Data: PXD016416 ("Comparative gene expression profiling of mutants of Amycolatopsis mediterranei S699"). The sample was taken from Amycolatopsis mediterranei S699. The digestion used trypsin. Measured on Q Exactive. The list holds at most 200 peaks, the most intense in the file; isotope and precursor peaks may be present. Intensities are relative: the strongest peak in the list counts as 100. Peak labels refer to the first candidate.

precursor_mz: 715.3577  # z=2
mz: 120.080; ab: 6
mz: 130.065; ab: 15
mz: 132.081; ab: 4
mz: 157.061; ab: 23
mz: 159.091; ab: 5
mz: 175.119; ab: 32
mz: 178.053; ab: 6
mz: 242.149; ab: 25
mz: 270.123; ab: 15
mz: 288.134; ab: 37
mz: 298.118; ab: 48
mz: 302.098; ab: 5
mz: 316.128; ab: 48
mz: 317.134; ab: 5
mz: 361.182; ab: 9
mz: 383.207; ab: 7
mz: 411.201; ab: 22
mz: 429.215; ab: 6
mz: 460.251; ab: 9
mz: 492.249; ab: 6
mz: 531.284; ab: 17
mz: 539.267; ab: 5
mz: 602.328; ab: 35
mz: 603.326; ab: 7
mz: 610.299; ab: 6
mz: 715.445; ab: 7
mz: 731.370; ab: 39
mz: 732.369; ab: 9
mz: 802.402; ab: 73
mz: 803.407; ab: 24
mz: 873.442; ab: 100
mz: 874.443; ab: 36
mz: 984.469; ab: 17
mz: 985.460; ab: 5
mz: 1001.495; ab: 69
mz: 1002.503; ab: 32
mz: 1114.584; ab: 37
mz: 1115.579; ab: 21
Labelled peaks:
- 159.09: imm(W)
- 175.12: y1
- 242.15: int(LQ)
- 288.13: a2
- 298.12: b2-H2O
- 316.13: b2
- 317.13: b2 iso1
- 361.18: y3
- 411.20: b3-H2O
- 429.22: b3
- 460.25: y4
- 492.25: y10-H2O 2+
- 531.28: y5
- 539.27: b4-H2O
- 602.33: y6
- 603.33: y6 iso1
- 610.30: b5-H2O
- 731.37: y7
- 732.37: y7 iso1
- 802.40: y8
- 803.41: y8 iso1
- 873.44: y9
- 874.44: y9 iso1
- 984.47: y10-NH3
- 1001.50: y10
- 1002.50: y10 iso1
- 1114.58: y11
- 1115.58: y11 iso1
Candidate: EWLQAAEAAVADR [near certain, 99%]
Chemical formula: C62H96N18O21 | Share of listed intensity explained: 89% | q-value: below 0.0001 | From protein: DNA repair ATPase (RAM_12125, A0A9R0NUP5) | Neutral mass: 1428.701 Da | Order taken from the database: E1-W2, A11-D12